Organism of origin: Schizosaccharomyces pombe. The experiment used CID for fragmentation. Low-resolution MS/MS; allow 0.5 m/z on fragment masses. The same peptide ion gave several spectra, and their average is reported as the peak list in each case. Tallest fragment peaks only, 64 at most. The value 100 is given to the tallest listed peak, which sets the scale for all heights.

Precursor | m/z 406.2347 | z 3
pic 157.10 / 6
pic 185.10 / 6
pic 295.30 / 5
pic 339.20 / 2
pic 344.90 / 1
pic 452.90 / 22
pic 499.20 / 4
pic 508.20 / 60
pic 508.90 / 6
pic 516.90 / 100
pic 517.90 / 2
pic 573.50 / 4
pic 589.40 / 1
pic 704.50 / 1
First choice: ALQSIDLSNKK - 99%
Chemical formula: C52H93N15O18
Explained intensity: 89%
From protein: Putative leucine--tRNA ligase, cytoplasmic (lrs1, Q10490)
Location: 303-313
Protein's organism: Schizosaccharomyces pombe
Order taken from the database: S4-I5, L7-K11
Peak annotations: 185.10 is b2; 452.90 is y8^2; 508.20 is y9-H2O^2 or y9-NH3^2; 516.90 is y9^2; 573.50 is y10^2; 589.40 is y5; 704.50 is y6